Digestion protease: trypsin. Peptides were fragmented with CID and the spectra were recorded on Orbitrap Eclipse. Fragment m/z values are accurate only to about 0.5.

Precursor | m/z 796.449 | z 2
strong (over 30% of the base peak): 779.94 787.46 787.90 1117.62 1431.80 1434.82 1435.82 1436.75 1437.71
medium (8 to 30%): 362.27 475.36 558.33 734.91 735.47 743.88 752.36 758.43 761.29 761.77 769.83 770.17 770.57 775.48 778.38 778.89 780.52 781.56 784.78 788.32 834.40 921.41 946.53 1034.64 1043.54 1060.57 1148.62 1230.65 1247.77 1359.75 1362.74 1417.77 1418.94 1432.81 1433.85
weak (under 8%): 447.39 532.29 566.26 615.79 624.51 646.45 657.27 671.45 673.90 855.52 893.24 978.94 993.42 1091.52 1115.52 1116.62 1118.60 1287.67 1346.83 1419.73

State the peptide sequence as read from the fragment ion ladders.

Precursor neutral mass is 1590.883 Da (m/z 796.449, charge state 2+).

The y series goes from the C-terminus, and its starting value is water plus a proton (19.018):
y? 558.33: +539.31 = a stretch that the mass alone does not identify
y? 671.45: +113.12 = L/I
y? 758.43: +86.98 = S
y? 946.53: +188.10 = a gap that fits G + M, or S + T (order open)
y? 1060.57: +114.04 = N
y? 1117.62: +57.05 = G
y? 1230.65: +113.03 = L/I
The last y ion falls 361.24 short of MH+, which corresponds to G with the terminal +304.21

b series, read from the N-terminus, beginning at a proton (1.007):
b1 362.27: +361.26 = G with the terminal +304.21
b2 475.36: +113.09 = L/I
b3 532.29: +56.93 = G
b4 646.45: +114.16 = N
b6 834.40: +187.95 = a gap that fits G + M, or S + T (order open)
b7 921.41: +87.01 = S
b8 1034.64: +113.23 = L/I
b9 1091.52: +56.88 = G
b10 1148.62: +57.10 = G
b11 1247.77: +99.15 = V
b12 1346.83: +99.06 = V
b13 1417.77: +70.94 = A
Interval from the last b ion to the full peptide (MH+ less H2O): 156.11 = R

Sequence with mass gaps: (tmtpro)-GLGN[187.95]SLGGVVAR. I and L are not distinguished.

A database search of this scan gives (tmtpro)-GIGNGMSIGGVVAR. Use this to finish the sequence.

The gap of 187.95 is GM, calculated 188.062.
The peptide's calculated mass is 1590.884 Da.

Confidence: near certain, 99%
Annotation: b1 (362.27) | a2 (447.39) | b2 (475.36) | b3 (532.29) | y6 (558.33) | y13++ (615.79) | b4 (646.45) | y7 (671.45) | y8 (758.43) | precursor-H2O++ (787.46) | b6 (834.40) | b7 (921.41) | y10 (946.53) | b8 (1034.64) | y11-NH3 (1043.54) | y11 (1060.57) | b9 (1091.52) | y12 (1117.62) | y12 iso1 (1118.60) | b10 (1148.62) | y13 (1230.65) | b11 (1247.77) | b12 (1346.83) | b13 (1417.77) | b13 iso1 (1418.94)